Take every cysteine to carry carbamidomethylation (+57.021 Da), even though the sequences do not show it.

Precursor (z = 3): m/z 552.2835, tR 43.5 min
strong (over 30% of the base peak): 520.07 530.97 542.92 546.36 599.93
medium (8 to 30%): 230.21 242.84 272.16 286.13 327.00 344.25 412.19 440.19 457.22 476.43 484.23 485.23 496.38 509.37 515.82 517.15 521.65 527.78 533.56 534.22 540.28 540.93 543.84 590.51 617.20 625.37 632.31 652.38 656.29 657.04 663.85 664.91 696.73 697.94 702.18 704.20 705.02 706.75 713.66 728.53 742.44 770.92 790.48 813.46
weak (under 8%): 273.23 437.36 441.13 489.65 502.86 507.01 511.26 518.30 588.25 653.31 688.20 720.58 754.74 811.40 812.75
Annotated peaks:
* 496.38 = y4+
* 625.37 = y5+ +E
* 476.43 = y8++ +GRL
* 520.07 = y9++ +S
* 599.93 = y10++ +C
* 656.29 = y11++ +L
* 713.66 = y12++ +N
* 770.92 = y13++ +D
* 230.21 = b3+ +GGD
* 457.22 = b5+ +NL
* 617.20 = b6+ +C
* 704.20 = b7+ +S
* 515.82 = b10++ +GRL
* 754.74 = b14++
* 720.58 = y6-H2O+
* 440.19 = b5-NH3+
* 546.36 = parent-H2O+++
* 441.13 = b5-NH3+ 13C
Potential peptides: {"GGDNLCSGRLEVLHK": 0.99}
Modifications: only the fixed ones
Calculated mass: 1653.8257 Da
Precursor error: +1.8 ppm
Backbone bonds with an ion: 9 of 14
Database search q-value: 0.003
Protein: CD5 antigen-like (CD5L, O43866)
Protein's organism: Homo sapiens
Precursor neutral mass: 1653.829 Da
Termini: one end was not made by the enzyme

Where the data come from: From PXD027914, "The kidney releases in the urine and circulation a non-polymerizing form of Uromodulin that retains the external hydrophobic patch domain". Organism: Homo sapiens. Conditions of this sample: method: Orbitrap Fusion Lumos, trypsin digest, CID. Protein cleavage by trypsin. Precursors were fragmented using CID. Fragment masses are of low resolution, good to about 0.5 m/z.